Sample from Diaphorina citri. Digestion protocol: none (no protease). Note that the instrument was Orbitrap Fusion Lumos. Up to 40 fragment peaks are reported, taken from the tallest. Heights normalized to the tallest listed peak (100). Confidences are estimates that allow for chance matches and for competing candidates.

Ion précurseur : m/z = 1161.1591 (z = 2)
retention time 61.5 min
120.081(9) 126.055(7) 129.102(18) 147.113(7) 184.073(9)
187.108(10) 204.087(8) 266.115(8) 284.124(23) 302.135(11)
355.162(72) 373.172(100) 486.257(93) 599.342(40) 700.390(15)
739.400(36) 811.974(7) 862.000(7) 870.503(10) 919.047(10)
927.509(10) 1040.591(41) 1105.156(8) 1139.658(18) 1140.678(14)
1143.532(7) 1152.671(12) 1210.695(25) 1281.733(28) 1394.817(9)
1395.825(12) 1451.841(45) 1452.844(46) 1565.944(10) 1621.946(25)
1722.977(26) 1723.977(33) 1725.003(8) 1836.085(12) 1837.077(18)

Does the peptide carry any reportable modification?
Yes; acetylation on the N-terminus.

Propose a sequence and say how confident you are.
{"(ac)-ASTAILTGLGLAAVGYAGRYILK": 0.99}

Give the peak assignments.
129.102 y1-H2O; 147.113 y1; 284.124 b3-H2O; 302.135 b3; 355.162 b4-H2O; 373.172 b4; 486.257 b5; 599.342 b6; 700.390 b7; 739.400 b8-H2O; 862.000 y17^2; 870.503 b9; 927.509 b10; 1040.591 b11; 1139.658 y10; 1210.695 y11; 1281.733 b14; 1394.817 y13; 1395.825 y13 M+1; 1451.841 y14; 1452.844 y14 M+1; 1621.946 y16; 1722.977 y17; 1723.977 y17 M+1; 1836.085 y18; 1837.077 y18 M+1

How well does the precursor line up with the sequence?
The calculated m/z comes out at 1161.1650, for an error of -5.1 ppm.

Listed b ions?
b3, b4, b5, b6, b7, b9, b10, b11 and b14.